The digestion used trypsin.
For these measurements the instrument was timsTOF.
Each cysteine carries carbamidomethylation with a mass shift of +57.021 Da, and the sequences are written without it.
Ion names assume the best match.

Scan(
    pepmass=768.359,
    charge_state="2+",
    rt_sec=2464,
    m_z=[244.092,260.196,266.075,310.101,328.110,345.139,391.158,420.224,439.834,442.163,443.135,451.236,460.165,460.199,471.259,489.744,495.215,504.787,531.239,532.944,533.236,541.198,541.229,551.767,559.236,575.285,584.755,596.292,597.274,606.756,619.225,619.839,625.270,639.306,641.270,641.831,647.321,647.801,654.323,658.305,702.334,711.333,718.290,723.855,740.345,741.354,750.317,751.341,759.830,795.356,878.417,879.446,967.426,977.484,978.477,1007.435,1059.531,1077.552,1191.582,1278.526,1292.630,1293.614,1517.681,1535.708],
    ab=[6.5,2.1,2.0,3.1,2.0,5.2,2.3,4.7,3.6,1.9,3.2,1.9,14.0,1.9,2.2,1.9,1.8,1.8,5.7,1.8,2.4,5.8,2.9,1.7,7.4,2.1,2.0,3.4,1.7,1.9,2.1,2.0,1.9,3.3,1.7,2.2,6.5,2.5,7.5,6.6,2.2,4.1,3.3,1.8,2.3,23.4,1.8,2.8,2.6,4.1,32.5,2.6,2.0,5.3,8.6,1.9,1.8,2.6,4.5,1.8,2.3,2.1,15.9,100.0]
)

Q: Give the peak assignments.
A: precursor (1535.71), y(7) (878.42), y(6) (741.35), b(4) (460.17), y(5) (654.32), b(5) (559.24), b(6) (658.31), b(2) (244.09), a(5) (531.24), y(8) (977.48), b(3) (345.14), y(3) (420.22), y(10) (1191.58), y(12)++ (711.33), b(7) (795.36), y(10)++ (596.29), b(4)-NH3 (443.14), b(5)-H2O (541.23), y(11) (1292.63), y(12)-H2O++ (702.33), y(2) (260.20), b(3)-NH3 (328.11), b(4)-H2O (442.16), y(9)-NH3 (1059.53), b(6)-NH3 (641.27)

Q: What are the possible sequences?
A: NETDVVHSSFCLK (prob. 0.99)

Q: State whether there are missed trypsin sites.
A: Zero missed sites.

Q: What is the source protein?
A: NACHT domain-containing protein (A0A3Q1MRD1), residues 390 to 402.

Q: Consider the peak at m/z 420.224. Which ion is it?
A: The peak at m/z 420.224 is y(3): the last 3 residues (CLK), charge 1+.

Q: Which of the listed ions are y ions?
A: y2, y3, y5, y6, y7, y8, y10, y11 and y12.